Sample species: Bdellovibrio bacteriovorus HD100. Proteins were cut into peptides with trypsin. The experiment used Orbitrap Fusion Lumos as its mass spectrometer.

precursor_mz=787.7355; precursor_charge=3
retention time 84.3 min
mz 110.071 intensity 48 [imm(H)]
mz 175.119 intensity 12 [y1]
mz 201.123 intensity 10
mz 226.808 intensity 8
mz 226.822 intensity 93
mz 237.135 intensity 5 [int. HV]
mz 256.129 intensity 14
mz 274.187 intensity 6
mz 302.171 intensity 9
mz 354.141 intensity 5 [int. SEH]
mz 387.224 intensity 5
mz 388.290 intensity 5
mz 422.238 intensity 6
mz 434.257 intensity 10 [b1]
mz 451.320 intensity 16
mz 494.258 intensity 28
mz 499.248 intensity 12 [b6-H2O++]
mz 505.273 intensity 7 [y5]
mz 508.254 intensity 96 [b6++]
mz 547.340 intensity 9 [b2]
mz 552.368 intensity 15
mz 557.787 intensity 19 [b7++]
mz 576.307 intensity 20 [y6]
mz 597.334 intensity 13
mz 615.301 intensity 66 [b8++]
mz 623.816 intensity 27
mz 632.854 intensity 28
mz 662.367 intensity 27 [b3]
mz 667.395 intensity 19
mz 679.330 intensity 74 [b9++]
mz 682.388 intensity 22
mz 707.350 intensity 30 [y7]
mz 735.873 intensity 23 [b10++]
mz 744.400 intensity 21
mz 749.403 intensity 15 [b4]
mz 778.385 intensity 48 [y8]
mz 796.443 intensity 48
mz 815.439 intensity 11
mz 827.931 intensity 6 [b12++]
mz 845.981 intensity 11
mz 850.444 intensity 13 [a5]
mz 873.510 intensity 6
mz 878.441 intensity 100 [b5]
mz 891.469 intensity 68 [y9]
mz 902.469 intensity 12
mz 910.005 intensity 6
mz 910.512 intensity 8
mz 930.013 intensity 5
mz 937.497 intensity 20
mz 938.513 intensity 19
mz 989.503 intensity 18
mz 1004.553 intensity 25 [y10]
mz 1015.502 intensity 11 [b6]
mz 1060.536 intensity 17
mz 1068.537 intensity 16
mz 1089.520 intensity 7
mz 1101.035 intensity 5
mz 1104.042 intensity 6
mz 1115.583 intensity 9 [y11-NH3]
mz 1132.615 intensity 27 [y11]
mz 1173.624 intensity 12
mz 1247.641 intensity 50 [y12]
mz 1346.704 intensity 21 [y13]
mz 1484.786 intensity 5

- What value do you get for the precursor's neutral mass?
  2360.185 Da; that is (m/z − 1.00728) times 3.

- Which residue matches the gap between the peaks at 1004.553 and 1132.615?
  With a residue mass of 128.059, glutamine (Q) matches the gap of 128.062.

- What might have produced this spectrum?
  [TMTpro]-EIDSEHVDQILAMATSAAR
Estimated confidence: 0.99

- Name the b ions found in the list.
  b1, b2, b3, b4, b5, b6, b7, b8, b9, b10 and b12.

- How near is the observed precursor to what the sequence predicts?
  Computed m/z 787.7395, giving -5.1 ppm error.

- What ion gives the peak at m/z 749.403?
  m/z 749.403 is due to b4, that is, the first 4 residues (EIDS), charge 1+.